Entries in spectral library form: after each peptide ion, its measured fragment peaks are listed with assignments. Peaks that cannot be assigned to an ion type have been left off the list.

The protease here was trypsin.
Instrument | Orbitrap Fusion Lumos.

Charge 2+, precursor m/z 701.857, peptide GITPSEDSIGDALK
129.103 38 y1-18
130.087 16 y1-17
143.118 89 a2
147.113 35 y1
157.098 16 PS-28 internal
171.113 92 b2
173.129 9 SI-28 internal
185.093 25 PS internal
187.145 10 IT-28 internal
189.088 8 SE-28 internal
197.129 14 IT-18 internal
199.071 12 SE-18 internal
199.109 14 TP internal
201.124 24 SI internal
215.140 17 IT internal
217.083 16 SE internal
260.199 13 y2
272.164 25 b3
286.143 8 TPS internal
296.125 12 PSE-18 internal
314.136 11 PSE internal
331.236 19 y3
332.111 14 SED internal
429.163 21 PSED internal
503.284 33 y5
516.197 9 PSEDS internal
566.283 73 y11^2
607.804 9 y12-18^2
616.371 11 y6
616.807 19 y12^2
818.430 37 y8
947.473 41 y9
1034.503 96 y10
1131.556 100 y11
1232.606 12 y12
Confidence: 99%

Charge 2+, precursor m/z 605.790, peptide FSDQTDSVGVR
120.081 100 immonium F
175.119 30 y1
189.087 13 TD-28 internal
203.067 8 SD internal
207.113 42 a2
217.082 52 TD internal
235.108 24 b2
244.093 11 DQ internal
331.210 25 y3
332.125 8 b3-18
422.218 8 y8-18^2
430.275 10 y4
517.310 51 y5
632.337 38 y6
733.386 72 y7
844.421 22 y8-17
861.442 35 y8
959.438 7 y9-17
976.472 63 y9
1063.501 41 y10
Confidence: 99%